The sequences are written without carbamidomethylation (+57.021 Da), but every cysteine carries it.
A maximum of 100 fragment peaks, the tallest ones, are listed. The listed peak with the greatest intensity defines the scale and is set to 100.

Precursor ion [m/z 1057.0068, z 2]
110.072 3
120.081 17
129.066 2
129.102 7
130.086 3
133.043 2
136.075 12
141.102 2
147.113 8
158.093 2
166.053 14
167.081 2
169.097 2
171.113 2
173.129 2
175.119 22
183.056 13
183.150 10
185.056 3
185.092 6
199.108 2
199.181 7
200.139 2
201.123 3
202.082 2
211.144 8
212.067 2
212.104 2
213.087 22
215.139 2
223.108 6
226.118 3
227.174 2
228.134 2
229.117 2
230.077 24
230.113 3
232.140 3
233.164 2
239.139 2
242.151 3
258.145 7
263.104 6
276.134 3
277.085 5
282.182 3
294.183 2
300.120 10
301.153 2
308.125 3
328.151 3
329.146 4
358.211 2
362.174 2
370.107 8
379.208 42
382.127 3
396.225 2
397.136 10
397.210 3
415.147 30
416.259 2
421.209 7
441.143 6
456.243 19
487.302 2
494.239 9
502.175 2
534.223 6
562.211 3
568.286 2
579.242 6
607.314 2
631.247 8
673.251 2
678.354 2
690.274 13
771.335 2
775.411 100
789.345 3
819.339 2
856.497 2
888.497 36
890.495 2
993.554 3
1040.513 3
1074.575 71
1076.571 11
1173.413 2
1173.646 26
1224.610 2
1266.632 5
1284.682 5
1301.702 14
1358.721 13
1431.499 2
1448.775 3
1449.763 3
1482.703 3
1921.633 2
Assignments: 175.12: y1 +R, 232.14: y2 +G, 379.21: y3 +F, 494.24: y4 +D, 607.31: y5 +I, 678.35: y6 +A, 775.41: y7 +P, 888.50: y8 +L, 1074.58: y9 +W, 1173.65: y10 +V, 1301.70: y11 +Q, 1448.78: y12 +F, 158.09: y1-NH3, 1284.68: y11-NH3, 223.11: a2, 141.10: internal-PA-CO, 167.08: internal-SP-H2O, 169.10: internal-PA, 183.15: internal-LP-CO, 185.09: internal-SP, 200.14: internal-QV-CO, 201.12: internal-ID-CO, 211.14: internal-LP, 213.09: internal-PD, 228.13: internal-QV, 229.12: internal-ID, 263.10: internal-DF, 276.13: internal-FQ, 282.18: internal-LPA, 300.12: internal-SPD, 397.21: internal-PAID, 415.15: internal-PDSD, 562.21: internal-PDSDF, 690.27: internal-PDSDFQ, 120.08: F immonium, 136.08: Y immonium, 1449.76: y12 isotope
Likeliest peptide: YSPDSDFQVWLPAIDFGR
Confidence: 0.99
Competing matches: n/a
Molecular formula: C99H137N23O29
Theoretical neutral mass: 2111.9953 Da
Precursor error: +1.8 ppm
Intensity explained: 64%

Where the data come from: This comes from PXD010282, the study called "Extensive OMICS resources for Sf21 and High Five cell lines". The study covers Spodoptera frugiperda and Trichoplusia ni. Cleavage enzyme: trypsin. Peaks come from MaxQuant's processed lists, in which most multiply charged fragments are given as 1+.